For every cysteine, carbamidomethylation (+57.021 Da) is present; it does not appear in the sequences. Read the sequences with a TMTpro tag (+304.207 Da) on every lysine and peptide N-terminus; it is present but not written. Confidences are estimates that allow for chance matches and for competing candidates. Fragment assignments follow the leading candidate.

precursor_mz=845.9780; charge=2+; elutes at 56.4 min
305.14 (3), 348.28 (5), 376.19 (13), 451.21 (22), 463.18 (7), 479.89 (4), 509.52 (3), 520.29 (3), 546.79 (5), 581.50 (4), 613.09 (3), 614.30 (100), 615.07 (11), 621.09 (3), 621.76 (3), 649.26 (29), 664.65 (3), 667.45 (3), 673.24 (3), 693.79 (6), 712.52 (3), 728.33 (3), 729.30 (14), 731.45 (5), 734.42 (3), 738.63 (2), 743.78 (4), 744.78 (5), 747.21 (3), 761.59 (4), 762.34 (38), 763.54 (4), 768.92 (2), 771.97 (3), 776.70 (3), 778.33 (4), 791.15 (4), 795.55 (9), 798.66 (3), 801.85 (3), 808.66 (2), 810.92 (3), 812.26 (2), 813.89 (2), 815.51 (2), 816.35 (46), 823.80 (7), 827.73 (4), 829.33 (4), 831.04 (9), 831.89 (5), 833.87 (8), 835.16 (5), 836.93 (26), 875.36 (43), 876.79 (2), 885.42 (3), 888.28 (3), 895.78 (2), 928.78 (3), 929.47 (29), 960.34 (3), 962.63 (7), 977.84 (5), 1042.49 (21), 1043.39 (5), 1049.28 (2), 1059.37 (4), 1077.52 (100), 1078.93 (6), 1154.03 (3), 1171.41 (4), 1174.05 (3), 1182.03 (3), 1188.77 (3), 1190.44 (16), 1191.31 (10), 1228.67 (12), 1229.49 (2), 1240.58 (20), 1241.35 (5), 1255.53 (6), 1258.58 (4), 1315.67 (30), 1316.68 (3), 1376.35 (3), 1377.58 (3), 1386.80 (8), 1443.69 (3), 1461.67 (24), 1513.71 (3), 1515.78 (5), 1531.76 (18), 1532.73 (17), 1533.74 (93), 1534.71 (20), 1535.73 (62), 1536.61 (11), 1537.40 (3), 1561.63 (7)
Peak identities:
ion	m/z
y1	451.21
y2	614.30
y3	729.30
y4	816.35
y5	929.47
y6	1042.49
y8	1228.67
y9	1315.67
b1	376.19
b2	463.18
b3	520.29
b4	649.26
b5	762.34
b6	875.36
b8	1077.52
b9	1240.58
p-H2O 2+	836.93
y6 iso1	1043.39
y8 iso1	1229.49
y9 iso1	1316.68
Candidate peptides:
#1 ASGEIISDYK (99%)
Calculated monoisotopic mass: 1689.9434 Da; Bonds covered: 9 of 9; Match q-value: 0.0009; Stretches of unproven order: none

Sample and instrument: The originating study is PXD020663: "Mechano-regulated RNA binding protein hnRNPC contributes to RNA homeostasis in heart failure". Species: Homo sapiens. Enzyme: trypsin. Fragment spectra were generated by CID and measured on Orbitrap Fusion Lumos. Fragment tolerance: 0.5 m/z.